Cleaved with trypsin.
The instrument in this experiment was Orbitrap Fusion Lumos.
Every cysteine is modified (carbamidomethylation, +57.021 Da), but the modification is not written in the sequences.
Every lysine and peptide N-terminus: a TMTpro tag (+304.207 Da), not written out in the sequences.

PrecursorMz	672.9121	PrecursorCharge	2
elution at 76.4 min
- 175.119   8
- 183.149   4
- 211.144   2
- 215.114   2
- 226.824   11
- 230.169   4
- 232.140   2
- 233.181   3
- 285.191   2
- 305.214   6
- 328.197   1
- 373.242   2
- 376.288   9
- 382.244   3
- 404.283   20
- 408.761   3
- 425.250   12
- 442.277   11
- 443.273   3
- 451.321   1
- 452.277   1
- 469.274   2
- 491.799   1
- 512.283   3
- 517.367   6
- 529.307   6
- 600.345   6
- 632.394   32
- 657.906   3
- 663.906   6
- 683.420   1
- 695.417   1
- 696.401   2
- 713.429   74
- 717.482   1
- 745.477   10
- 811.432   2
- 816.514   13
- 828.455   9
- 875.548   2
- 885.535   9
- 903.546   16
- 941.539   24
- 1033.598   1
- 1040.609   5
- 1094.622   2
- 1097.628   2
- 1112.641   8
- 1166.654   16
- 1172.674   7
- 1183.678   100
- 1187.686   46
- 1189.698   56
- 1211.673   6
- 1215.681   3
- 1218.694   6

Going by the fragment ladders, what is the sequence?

The precursor ion at m/z 672.9121 carries charge 2+, so its neutral mass is 1343.810 Da.

From the C-terminus, the y series, with water plus one proton (19.018) as its origin:
y1 175.119: +156.101 = R
y2 232.140: +57.021 = G
y4 442.277: +210.137 = a gap that may be L/I + P (this step gives no order)
y5 529.307: +87.030 = S
y6 600.345: +71.038 = A
y7 713.429: +113.084 = L/I
y8 828.455: +115.026 = D
y9 941.539: +113.084 = L/I
From the last y ion up to MH+: 403.28 = V with the terminal +304.21

In the b series, reading runs from the N-terminus and begins at a proton (1.007):
b1 404.283: +403.276 = V with the terminal +304.21
b2 517.367: +113.084 = L/I
b3 632.394: +115.027 = D
b4 745.477: +113.083 = L/I
b5 816.514: +71.037 = A
b6 903.546: +87.032 = S

Partial sequence: VLDLAS<gap 210.137>GR. I and L are not distinguished.

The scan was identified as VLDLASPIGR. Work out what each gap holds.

PI accounts for the 210.137 gap (calc. 210.137).
Whole peptide: calculated 1343.810 Da, measured 1343.810.

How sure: 99%
Annotated peaks:
  713.429 y7
  632.394 b3
  941.539 y9
  404.283 b1
  903.546 b6
  816.514 b5
  425.250 y4-NH3
  442.277 y4
  745.477 b4
  828.455 y8
  885.535 b6-H2O
  376.288 a1
  175.119 y1
  663.906 precursor-H2O²⁺
  529.307 y5
  305.214 tag ion
  600.345 y6
  517.367 b2
  183.149 internal PI-CO
  512.283 y5-NH3
  232.140 y2
  215.114 y2-NH3
  875.548 a6
  211.144 internal PI
  811.432 y8-NH3
  696.401 y7-NH3
  695.417 y7-H2O
  328.197 y3-NH3
  717.482 a4